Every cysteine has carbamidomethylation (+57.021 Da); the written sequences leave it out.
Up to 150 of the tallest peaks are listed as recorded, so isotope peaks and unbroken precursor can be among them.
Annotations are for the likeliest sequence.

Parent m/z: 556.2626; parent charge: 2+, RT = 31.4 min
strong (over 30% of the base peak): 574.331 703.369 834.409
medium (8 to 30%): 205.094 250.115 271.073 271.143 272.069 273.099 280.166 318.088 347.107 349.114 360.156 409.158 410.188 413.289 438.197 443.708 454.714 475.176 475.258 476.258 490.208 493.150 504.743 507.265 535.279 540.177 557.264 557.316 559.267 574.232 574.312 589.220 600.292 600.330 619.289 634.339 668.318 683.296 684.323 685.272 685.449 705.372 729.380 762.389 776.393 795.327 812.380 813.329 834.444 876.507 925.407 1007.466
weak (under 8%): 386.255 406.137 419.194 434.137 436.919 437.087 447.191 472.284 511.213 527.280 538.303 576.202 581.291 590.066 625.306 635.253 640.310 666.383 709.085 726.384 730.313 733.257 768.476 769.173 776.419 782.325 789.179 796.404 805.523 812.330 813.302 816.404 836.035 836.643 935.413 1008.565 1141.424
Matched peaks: 475.26 y4, 574.33 y5 +V, 703.37 y6 +E, 834.41 y7 +M, 409.16 b3 +NYM, 816.40 y7-18, 250.12 a2, 360.16 internal-MEV, 447.19 internal-MEVS
Match: NYMEVSVNR [very likely, 95%]
Formula: C46H74N14O16S | Monoisotopic mass: 1110.5128 Da | Error: -1.9 ppm | Share of listed intensity explained: 25% | Cleavages seen: 4 of 8 | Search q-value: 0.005 | Order not shown by the fragments: N1-Y2, S6-R9

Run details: The digest was prepared with trypsin. The instrument was timsTOF Pro.